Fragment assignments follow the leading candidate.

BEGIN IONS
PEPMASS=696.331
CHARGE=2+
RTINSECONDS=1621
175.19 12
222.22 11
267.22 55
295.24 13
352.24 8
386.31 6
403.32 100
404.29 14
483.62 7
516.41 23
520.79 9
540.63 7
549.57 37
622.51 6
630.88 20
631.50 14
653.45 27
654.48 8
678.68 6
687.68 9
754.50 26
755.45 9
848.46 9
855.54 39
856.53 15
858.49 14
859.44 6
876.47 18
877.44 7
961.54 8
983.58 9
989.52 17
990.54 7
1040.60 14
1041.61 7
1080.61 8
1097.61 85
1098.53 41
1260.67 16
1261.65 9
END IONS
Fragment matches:
175.19: y1
403.32: y3
516.41: y4
653.45: y5
754.50: y6
855.54: y7
983.58: y8
1040.60: y9
520.79: y9^2
1097.61: y10
549.57: y10^2
1260.67: y11
630.88: y11^2
295.24: b2
352.24: b3
876.47: b8
989.52: b9
386.31: y3-17
1080.61: y10-17
858.49: b8-18
267.22: a2
848.46: a8
961.54: a9
687.68: prec-18^2
404.29: y3 M+1
654.48: y5 M+1
755.45: y6 M+1
856.53: y7 M+1
877.44: b8 M+1
990.54: b9 M+1
1041.61: y9 M+1
1098.53: y10 M+1
1261.65: y11 M+1
Candidates:
* MYGGQTTHIPMR	99%
Modified residues: none
Bond coverage: 10 of 11
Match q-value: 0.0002
Precursor neutral mass: 1390.647 Da

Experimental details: Pooled cell aggregates bead-beaten, 30 kDa filter washed, FASP with DTT/iodoacetamide and trypsin; nanoLC C18 30 min gradient, Orbitrap Fusion Lumos positive ESI data-dependent acquisition, label-free. Sample details: organism: enrichment culture (Acetobacterium wieringae and Comamonas sp.); material: cells; medium: H2/bicarbonate minimal medium; treatment: no isoprene; time: 10 days. Enzyme: trypsin. The peptide ions were fragmented by HCD; the mass spectrometer was Orbitrap Fusion Lumos. MS2 resolution: low (0.5 m/z tolerance).